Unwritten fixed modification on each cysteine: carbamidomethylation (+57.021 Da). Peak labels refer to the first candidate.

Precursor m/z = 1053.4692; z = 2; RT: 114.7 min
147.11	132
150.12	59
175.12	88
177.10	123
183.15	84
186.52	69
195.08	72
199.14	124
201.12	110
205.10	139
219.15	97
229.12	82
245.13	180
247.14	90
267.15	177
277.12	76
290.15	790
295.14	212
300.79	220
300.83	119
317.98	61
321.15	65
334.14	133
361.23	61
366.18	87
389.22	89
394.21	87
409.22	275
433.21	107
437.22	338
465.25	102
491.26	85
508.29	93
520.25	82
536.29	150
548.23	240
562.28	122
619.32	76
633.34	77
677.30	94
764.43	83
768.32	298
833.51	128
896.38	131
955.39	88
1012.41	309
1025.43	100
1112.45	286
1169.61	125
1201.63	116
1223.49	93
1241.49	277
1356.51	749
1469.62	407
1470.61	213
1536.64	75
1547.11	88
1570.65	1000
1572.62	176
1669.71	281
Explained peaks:
- y4+, 548.23
- y6+ +GY, 768.32
- y7+ +Q, 896.38
- y8+ +E, 1025.43
- y9+ +S, 1112.45
- y10+ +E, 1241.49
- y11+ +D, 1356.51
- y12+ +L, 1469.62
- y13+ +T, 1570.65
- y14+ +V, 1669.71
- b3+ +AAF, 290.15
- b4+ +F, 437.22
- b5+ +V, 536.29
- y10-H2O+, 1223.49
- b6-H2O+, 619.32
- a4+, 409.22
- int VT, 201.12
- int FV-CO, 219.15
- int LD, 229.12
- int FV, 247.14
- int FF-CO, 267.15
- int FF, 295.14
- int AFF, 366.18
- int FFV, 394.21
- int AFFV, 465.25
Suggested sequence: AAFFVTLDESEQGYREED
Est. probability: 99%
PTMs: none; Elemental formula: C92H132N22O35; Share of listed intensity explained: 62%; Backbone bonds with an ion: 11 of 17; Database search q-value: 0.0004; Protein: Carnitine O-palmitoyltransferase 1, liver isoform (Cpt1a, P32198); Organism: Rattus norvegicus; Neutral mass: 2104.924 Da

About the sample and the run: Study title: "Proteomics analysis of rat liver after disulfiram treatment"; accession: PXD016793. Species sampled: Rattus norvegicus. Liver homogenized in sodium deoxycholate buffer, reduced/alkylated (TCEP, chloroacetamide), trypsin digested, SDB-RPS StageTip cleanup; nanoLC C18 120 min gradient, Q Exactive HF-X DDA top20 HCD positive mode; MaxQuant LFQ. Conditions of this sample: strain: Sprague-Dawley; material: liver; treatment: none (standard diet alone); dose: 0 mg/kg body weight; medium: standard diet; time: 12 weeks. The enzyme used for digestion was trypsin. Fragmentation | HCD.